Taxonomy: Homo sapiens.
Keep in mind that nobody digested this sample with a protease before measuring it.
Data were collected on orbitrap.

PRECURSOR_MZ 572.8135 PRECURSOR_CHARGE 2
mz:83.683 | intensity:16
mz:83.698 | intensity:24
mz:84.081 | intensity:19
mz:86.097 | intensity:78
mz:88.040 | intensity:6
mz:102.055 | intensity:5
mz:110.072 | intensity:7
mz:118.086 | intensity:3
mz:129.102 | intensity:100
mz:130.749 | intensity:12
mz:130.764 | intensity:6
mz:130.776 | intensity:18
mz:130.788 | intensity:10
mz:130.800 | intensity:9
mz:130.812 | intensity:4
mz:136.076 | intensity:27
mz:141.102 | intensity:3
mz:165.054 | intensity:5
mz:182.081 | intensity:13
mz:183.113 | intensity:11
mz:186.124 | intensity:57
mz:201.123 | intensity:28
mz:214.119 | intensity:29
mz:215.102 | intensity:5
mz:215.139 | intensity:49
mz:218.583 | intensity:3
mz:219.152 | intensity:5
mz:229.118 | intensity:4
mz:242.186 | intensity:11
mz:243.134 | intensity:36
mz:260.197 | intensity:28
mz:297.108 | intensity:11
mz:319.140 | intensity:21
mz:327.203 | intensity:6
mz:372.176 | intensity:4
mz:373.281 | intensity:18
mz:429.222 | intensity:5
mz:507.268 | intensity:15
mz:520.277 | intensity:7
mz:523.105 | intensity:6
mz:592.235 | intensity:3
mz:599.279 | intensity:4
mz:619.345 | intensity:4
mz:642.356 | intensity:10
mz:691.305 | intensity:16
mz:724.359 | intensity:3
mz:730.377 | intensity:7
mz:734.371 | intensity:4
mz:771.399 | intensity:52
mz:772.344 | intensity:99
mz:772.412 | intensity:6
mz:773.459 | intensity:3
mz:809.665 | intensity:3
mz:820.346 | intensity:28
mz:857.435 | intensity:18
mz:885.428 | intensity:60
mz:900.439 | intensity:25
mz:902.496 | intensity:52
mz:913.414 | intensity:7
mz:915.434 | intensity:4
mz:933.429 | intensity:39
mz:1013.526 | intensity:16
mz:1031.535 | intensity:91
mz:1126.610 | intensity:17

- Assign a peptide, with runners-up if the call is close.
  LEEERDLKI
How sure: firm, 99%

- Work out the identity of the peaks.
  772.344: b6
1031.535: y8
86.097: immonium L/I
885.428: b7
902.496: y7
215.139: a2
243.134: b2
201.123: internal-DL-CO
260.197: y2
84.081: immonium K-NH3
857.435: a7
373.281: y3
1013.526: b8
507.268: b8^2+
242.186: y2-H2O
88.040: immonium D
102.055: immonium E
372.176: b3
229.118: internal-DL
Looks chimeric with: NVIEVDSAHY, 2+, precursor 573.77. Ions: y1 182.081, b2 214.119, y2 319.140, b3 327.203, y5 592.235, y6 691.305, y7 820.346, y8 933.429